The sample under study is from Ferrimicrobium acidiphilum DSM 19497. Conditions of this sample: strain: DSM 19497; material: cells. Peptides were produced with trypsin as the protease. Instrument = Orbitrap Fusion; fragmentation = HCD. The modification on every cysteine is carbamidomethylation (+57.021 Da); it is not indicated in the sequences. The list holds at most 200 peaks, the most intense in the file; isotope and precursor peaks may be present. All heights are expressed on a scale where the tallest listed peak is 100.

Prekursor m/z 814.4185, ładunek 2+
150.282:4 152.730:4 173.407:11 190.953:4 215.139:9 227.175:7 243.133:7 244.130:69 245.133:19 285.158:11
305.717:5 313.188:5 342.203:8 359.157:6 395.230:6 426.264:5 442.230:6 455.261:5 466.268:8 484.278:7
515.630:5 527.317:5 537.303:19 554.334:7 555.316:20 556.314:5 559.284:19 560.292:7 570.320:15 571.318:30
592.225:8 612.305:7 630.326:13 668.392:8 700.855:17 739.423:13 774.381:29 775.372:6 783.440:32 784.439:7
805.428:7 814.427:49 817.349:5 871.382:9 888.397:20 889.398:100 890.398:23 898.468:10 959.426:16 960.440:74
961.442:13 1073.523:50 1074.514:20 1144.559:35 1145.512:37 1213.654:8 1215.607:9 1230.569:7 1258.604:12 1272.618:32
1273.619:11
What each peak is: y5+ (559.28) | y6+ (630.33) | y8+ (774.38) | y9+ (889.40) | y10+ (960.44) | y11+ (1073.52) | y12+ (1144.56) | y13+ (1215.61) | y14+ (1272.62) | b2+ (243.13) | b5+ (484.28) | b6+ (555.32) | b7+ (668.39) | b8+ (739.42) | y6-H2O+ (612.31) | y9-H2O+ (871.38) | b4-H2O+ (395.23) | b5-H2O+ (466.27) | b6-H2O+ (537.30) | a2+ (215.14) | a6+ (527.32) | precursor-H2O++ (805.43) | int. LL (227.18) | int. LGAA (313.19) | b6+ iso1 (556.31) | y5+ iso1 (560.29) | y9+ iso1 (890.40) | y10+ iso1 (961.44) | y14+ iso1 (1273.62)
Sequences that fit:
  ELLGAALADGSAPSAQ[Deamidated]R (90%)
Molecular formula: C68H114N20O26
Theoretical neutral mass: 1626.8213 Da
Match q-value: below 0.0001
From protein: Mycothiol synthase (mshD3, A0A0D8FUG1)
Position in protein: 94-110
Species: Ferrimicrobium acidiphilum
Observed mass: 1626.822 Da
Residues the ladder does not order: E1-L2, G10-S11, P13-R17